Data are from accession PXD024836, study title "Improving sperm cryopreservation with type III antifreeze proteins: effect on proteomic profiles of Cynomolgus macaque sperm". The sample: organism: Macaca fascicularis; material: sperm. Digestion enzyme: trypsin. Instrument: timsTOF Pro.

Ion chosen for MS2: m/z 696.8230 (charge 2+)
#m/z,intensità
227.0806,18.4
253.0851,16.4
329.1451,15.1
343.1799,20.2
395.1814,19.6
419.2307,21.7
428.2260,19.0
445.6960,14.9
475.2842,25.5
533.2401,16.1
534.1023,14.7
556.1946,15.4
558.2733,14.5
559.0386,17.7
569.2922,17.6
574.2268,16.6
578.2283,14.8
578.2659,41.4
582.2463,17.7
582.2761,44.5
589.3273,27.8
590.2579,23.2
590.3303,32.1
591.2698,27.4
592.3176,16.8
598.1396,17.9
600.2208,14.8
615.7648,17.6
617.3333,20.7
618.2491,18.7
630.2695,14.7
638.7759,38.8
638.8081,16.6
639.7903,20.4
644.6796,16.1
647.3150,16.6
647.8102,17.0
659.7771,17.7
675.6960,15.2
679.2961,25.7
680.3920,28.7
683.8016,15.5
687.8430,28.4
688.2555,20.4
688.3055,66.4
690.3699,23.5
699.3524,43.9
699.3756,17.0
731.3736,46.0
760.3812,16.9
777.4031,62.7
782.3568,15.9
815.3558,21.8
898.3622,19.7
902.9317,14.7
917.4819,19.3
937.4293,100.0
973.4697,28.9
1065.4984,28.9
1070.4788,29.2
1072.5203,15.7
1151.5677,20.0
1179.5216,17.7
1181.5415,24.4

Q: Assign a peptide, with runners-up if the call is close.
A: VNNQC(+57.02)STNSLQK
Confidence: confident

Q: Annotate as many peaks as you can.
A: y4 at 475.2842 | y9 2+ at 533.2401 | y5 at 589.3273 | y10 2+ at 590.2579 | y11-NH3 2+ at 638.7759 | precursor-NH3 2+ at 688.3055 | y6 at 690.3699 | y7-NH3 at 760.3812 | y7 at 777.4031 | y8 at 937.4293 | y9 at 1065.4984 | y10 at 1179.5216

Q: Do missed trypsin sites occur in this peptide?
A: No.

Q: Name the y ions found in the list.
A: y4, y5, y6, y7, y8, y9 and y10.

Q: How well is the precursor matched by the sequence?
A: The calculated m/z is 696.8304, so the error is -10.7 ppm.

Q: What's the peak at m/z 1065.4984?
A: m/z 1065.4984: y9, the last 9 residues (QCSTNSLQK), charge 1+.